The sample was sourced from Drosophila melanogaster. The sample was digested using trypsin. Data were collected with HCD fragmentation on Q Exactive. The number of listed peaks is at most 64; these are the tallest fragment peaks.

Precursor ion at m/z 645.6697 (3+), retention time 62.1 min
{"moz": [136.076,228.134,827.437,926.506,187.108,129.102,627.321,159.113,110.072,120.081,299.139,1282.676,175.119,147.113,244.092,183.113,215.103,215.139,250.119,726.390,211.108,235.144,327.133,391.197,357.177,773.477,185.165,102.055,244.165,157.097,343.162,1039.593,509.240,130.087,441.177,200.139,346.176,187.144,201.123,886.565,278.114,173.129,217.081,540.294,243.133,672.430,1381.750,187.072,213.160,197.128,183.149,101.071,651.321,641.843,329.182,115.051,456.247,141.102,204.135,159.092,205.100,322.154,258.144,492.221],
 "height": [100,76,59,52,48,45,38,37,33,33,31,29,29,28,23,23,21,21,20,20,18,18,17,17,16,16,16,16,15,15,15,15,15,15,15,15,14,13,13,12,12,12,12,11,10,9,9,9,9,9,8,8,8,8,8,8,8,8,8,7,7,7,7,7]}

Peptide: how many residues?
It has 17 residues.

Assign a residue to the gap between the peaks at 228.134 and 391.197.
Gap 163.063: tyrosine (Y), residue mass 163.063.

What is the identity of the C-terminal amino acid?
R, that is, arginine.

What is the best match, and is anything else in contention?
INYYVGGEIVTVSHLDR (confident)

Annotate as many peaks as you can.
imm. E 102.055
imm. H 110.072
GG internal 115.051
VG-CO internal 129.102
imm. Y 136.076
VG internal 157.097
VS-CO internal 159.113
VT-CO internal 173.129
y1 175.119
VT-H2O internal 183.113
IV-CO internal 185.165
GE internal 187.072
VS internal 187.108
a2 200.139
VT internal 201.123
b2-NH3 211.108
IV internal 213.160
EI-CO internal 215.139
b2 228.134
EI internal 243.133
GGE internal 244.092
NY-CO internal 250.119
NY internal 278.114
YY-CO internal 299.139
YY internal 327.133
VGGE internal 343.162
GGEI internal 357.177
b3 391.197
NYY internal 441.177
y4 540.294
y5 627.321
y12^2 641.843
y6 726.390
y7 827.437
y8 926.506
y9 1039.593
y12 1282.676
y13 1381.750

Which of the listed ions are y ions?
y1, y4, y5, y6, y7, y8, y9, y12 and y13.

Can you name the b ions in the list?
b2 and b3.